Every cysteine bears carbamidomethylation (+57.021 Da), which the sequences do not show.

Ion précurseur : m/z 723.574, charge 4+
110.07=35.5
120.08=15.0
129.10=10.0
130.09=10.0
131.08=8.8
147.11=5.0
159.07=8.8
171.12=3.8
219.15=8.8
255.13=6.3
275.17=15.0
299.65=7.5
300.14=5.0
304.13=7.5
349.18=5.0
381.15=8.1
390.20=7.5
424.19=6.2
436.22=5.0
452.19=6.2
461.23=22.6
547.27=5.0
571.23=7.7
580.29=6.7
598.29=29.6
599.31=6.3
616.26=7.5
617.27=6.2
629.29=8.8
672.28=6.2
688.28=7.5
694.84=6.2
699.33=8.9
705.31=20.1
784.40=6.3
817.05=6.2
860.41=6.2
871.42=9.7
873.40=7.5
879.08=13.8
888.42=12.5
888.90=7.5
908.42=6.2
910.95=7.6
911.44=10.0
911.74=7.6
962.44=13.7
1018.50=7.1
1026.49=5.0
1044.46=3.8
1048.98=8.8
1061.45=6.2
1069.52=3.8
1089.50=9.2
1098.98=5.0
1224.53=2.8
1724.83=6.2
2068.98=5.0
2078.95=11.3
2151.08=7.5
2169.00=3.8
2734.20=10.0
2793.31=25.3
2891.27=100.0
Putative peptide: ASGEDRPSNFFNRLDS(+79.97)FSSVHADGAK
Conf.: 0.80
Other contenders: ASGEDRPS(+79.97)NFFNRLDSFSSVHADGAK - 0.10
Ions assigned for the leading candidate:
2891.27,parent+
110.07,Imm-H
598.29,y6+
461.23,y5+
120.08,Imm-F
275.17,y3+
888.42,b16-H3PO4++
130.09,y1-NH3+
871.42,y9+
1089.50,y20-H3PO4++
131.08,a2+
1048.98,b19-H3PO4++
381.15,internal HADG
911.74,y24+++
299.65,y6++
390.20,y4+
1018.50,y10+
580.29,y6-H2O+
784.40,y8+
1061.45,b10+
147.11,y1+
349.18,y7++
436.22,y9++
1044.46,b10-NH3+

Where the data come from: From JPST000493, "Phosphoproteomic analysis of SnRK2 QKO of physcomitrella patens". The digest was prepared with trypsin. Which instrument? TripleTOF 5600.